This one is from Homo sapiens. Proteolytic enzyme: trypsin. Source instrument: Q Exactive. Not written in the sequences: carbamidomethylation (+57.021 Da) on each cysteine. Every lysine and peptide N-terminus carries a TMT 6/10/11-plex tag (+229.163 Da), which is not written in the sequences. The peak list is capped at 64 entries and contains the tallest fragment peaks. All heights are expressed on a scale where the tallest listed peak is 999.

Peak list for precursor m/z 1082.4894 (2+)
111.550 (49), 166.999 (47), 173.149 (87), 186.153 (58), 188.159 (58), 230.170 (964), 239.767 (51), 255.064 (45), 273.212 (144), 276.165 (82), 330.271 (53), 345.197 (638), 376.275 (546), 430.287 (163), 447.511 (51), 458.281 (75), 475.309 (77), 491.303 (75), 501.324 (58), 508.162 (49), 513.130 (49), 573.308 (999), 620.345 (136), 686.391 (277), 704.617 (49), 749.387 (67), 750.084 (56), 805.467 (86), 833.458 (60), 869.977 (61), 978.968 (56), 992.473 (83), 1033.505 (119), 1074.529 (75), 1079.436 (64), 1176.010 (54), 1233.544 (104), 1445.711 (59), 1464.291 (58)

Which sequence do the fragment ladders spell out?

Given a precursor m/z of 1082.4894 and a charge of 2+, the neutral mass equals 2162.964 Da.

The y series goes from the C-terminus, and its starting value is water plus a proton (19.018):
y1 376.275: +357.257 = K(+229.16)
y2 491.303: +115.028 = D
y3 620.345: +129.042 = E
y4 749.387: +129.042 = E
y6 992.473: +243.086 = tentatively D + Q, or E + N, or G + W, order unknown
Last y ion to MH+: 1171.50 = an unassigned stretch

b series, N-terminal end first, starting from the mass of a proton (1.007):
b1 345.197: +344.190 = D with the terminal +229.16
b2 458.281: +113.084 = L/I
b3 573.308: +115.027 = D
b4 686.391: +113.083 = L/I
b5 833.458: +147.067 = F

Given the precursor mass, the b ion at 833.458 and the y ion at 992.473 break bonds that are 339.05 apart: an unassigned stretch

These steps get as far as DLDLF{339.05}{243.086}EEDK, leaving the gaps open. I and L are not distinguished.

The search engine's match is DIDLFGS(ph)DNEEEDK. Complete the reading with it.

The gap of 339.05 is GS(ph)D, calculated 339.047.
The gap of 243.086 is NE, calculated 243.086.
Whole peptide: calculated 2162.966 Da, measured 2162.964.

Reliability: confident
Ions assigned: cleaved tag 230.17, b1 345.20, y1 376.28, a2 430.29, b2 458.28, y2 491.30, b3 573.31, y3 620.35, b4 686.39, y4 749.39, a5 805.47, b5 833.46, y6 992.47, precursor-H3PO4 2+ 1033.51, b8-H3PO4 1074.53, y9-H3PO4 1233.54